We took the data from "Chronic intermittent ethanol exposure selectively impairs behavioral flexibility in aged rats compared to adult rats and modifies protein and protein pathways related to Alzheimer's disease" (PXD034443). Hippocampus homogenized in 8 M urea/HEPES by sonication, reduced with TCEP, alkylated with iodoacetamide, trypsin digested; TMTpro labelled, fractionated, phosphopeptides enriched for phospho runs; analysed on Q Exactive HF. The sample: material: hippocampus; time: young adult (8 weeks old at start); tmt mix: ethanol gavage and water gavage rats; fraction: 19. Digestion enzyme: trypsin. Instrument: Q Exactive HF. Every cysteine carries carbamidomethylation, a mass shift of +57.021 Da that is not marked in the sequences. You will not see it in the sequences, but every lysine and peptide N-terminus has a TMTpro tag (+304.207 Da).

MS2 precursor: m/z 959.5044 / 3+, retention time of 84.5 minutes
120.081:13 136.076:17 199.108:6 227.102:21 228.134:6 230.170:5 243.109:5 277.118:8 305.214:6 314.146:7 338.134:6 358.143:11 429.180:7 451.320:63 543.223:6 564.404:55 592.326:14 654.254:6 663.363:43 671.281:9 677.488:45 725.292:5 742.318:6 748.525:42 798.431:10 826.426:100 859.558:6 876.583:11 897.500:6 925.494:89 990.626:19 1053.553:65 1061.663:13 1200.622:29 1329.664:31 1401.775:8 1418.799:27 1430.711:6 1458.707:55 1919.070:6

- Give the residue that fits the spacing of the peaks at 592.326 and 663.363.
  Between the peaks lies a gap of 71.037, matching alanine (A), for which the residue mass is 71.037.

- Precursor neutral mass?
  Multiplying (m/z − 1.00728) by 3 gives a neutral mass of 2875.491 Da.

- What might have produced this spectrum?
  TGEAYVQFEEPEMANQALLK
ID confidence: near certain, 99%

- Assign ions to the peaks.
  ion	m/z
y1	451.320
y2	564.404
y3	677.488
y4	748.525
y5	876.583
y6	990.626
y7	1061.663
y10	1418.799
b3	592.326
b4	663.363
b5	826.426
b6	925.494
b7	1053.553
b8	1200.622
b9	1329.664
b10	1458.707
y5-NH3	859.558
y10-NH3	1401.775
a5	798.431
a6	897.500
a10	1430.711
internal EP-CO	199.108
internal EP	227.102
internal VQ	228.134
internal NQ	243.109
internal FE	277.118
internal ANQ	314.146
internal PEM	358.143
internal PEMA	429.180
internal PEMAN	543.223
internal PEMANQ	671.281
imm. F	120.081
imm. Y	136.076
whole tag	305.214

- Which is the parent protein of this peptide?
  G-rich sequence factor 1 (Grsf1, A0A8I6G4I5), residues 435 to 454.